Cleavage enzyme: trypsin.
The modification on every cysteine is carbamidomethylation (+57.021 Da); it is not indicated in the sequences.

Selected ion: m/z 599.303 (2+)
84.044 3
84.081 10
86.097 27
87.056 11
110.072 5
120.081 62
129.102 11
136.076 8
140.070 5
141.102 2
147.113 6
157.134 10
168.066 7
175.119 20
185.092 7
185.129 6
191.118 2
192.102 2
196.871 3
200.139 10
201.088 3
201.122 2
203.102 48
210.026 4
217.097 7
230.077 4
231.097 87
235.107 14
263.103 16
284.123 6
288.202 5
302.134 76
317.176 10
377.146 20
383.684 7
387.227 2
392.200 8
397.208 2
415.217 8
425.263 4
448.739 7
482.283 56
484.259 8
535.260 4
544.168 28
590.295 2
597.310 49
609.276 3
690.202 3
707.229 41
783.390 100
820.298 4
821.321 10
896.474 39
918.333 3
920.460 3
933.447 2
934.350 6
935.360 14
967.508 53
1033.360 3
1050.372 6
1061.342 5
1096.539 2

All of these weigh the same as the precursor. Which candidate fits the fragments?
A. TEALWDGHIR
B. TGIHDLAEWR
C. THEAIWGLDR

Best fit: A

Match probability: 99%
Fragment matches:
ion	m/z
imm. E-18	84.044
imm. L/I	86.097
imm. H	110.072
internal AL-28	157.134
y1	175.119
internal AL	185.129
internal EA	201.088
a2	203.102
b2	231.097
b3-18	284.123
y2	288.202
b3	302.134
y6-17(2+)	383.684
y6(2+)	392.200
b4-18	397.208
b4	415.217
y3	425.263
y7(2+)	448.739
y4	482.283
y8(2+)	484.259
parent-18(2+)	590.295
y5	597.310
y6	783.390
y7	896.474
y8	967.508